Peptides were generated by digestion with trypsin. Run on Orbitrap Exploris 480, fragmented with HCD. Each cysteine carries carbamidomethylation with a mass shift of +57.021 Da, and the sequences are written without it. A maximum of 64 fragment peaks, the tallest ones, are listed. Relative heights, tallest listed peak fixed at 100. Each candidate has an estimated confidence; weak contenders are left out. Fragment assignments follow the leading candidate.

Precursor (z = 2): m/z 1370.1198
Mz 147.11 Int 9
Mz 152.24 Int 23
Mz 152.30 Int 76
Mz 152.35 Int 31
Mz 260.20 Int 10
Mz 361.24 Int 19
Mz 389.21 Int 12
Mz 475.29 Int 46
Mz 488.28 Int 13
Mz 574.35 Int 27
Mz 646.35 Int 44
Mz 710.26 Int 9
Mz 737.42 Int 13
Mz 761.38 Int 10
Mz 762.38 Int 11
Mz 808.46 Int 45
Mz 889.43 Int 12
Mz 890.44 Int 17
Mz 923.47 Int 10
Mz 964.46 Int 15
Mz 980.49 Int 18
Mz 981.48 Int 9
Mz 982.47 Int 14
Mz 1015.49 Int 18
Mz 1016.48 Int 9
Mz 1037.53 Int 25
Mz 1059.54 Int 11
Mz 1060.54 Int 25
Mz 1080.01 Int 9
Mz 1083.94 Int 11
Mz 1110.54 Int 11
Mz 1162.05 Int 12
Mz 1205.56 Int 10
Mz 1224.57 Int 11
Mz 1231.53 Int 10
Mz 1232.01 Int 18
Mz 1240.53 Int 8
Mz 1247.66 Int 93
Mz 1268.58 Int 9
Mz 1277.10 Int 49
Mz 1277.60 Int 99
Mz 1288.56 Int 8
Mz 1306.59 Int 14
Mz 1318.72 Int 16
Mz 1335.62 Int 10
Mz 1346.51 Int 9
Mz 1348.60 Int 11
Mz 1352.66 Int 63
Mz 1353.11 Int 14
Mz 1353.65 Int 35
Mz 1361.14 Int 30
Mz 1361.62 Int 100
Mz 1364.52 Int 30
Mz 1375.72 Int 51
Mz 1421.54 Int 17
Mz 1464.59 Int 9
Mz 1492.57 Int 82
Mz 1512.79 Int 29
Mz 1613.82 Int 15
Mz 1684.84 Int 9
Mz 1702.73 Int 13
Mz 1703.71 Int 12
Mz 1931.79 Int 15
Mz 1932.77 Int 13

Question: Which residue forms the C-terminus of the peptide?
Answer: It is lysine (K).

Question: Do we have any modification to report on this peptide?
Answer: No, none.

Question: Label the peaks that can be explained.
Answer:
1361.62,parent-NH3++
1277.60,y(25)++ M+1
1247.66,y(12)+
1492.57,b(15)+
1375.72,y(14)+
1277.10,y(25)++
475.29,y(4)+
808.46,y(7)+
1361.14,parent-H2O++
1364.52,b(13)+
1512.79,y(15)+
574.35,y(5)+
1037.53,y(10)+
361.24,y(3)+
1232.01,b(25)-NH3++
980.49,y(9)+
1015.49,y(20)++
1421.54,b(14)+
1318.72,y(13)+
1931.79,b(20)+
1613.82,y(16)+
1702.73,b(17)+
737.42,y(6)+
260.20,y(2)+
1231.53,b(25)-H2O++
923.47,y(8)+
1268.58,y(25)-NH3++
1080.01,y(21)++
1464.59,a(15)+
1684.84,y(17)+
147.11,y(1)+
1346.51,b(13)-H2O+
710.26,b(7)+
1288.56,b(26)-NH3++
1240.53,b(25)++

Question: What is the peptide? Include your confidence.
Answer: ADGSSYEANCATHGAPLGGDAYVNTIK (99%)

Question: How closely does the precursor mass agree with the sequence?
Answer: From the calculated m/z, 1370.1194, an error of +0.3 ppm follows.

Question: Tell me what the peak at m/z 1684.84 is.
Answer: Assignment for m/z 1684.84: y(17)+, i.e. the last 17 residues (ATHGAPLGGDAYVNTIK), charge 1+.

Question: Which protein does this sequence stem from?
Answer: transketolase (BT_0347, Q8AAW5, Bacteroides thetaiotaomicron), residues 251 to 277; the same sequence is also encoded elsewhere (other genes: 18).

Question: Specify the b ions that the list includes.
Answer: b7, b13, b14, b15, b17, b20 and b25.